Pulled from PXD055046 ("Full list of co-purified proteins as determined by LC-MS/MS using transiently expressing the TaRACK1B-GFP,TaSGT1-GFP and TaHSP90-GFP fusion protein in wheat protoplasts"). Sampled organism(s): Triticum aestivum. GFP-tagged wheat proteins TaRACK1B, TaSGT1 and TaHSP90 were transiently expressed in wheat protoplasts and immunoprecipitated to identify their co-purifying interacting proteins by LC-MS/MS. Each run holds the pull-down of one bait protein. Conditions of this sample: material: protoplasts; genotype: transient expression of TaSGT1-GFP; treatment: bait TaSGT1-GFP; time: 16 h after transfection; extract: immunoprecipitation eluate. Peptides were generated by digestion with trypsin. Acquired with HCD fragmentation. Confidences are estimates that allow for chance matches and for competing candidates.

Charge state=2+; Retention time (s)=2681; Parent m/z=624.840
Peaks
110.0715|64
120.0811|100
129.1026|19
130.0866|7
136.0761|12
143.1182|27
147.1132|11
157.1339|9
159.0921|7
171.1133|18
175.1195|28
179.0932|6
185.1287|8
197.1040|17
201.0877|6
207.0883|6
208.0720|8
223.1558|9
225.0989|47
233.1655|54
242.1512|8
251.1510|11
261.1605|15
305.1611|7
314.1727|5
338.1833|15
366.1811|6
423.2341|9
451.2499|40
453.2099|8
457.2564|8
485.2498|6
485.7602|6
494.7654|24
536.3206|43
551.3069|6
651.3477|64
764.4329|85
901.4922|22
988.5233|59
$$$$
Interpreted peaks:
175.12: y1 +R
423.23: y3 +TF
536.32: y4 +I
651.35: y5 +D
764.43: y6 +L
901.49: y7 +H
451.25: y7++
988.52: y8 +S
494.77: y8++
551.31: y9++ +L
261.16: b2 +FL
485.25: b4 +SH
305.16: y2-NH3
485.76: y8-H2O++
233.17: a2
457.26: a4
197.10: internal SH-CO
207.09: internal SH-H2O
223.16: internal HL-CO
225.10: internal SH
251.15: internal HL
338.18: internal LSH
366.18: internal HLD
453.21: internal SHLD
110.07: immonium H
120.08: immonium F
Shortlist: {"FLSHLDITFR": "99%"}
Modified residues: none
Molecular formula: C59H89N15O15
Share of listed intensity explained: 83%
Backbone bonds with an ion: 8 of 9
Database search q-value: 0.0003
Measured neutral mass: 1247.665 Da
Residues whose order the peaks leave open: T8-F9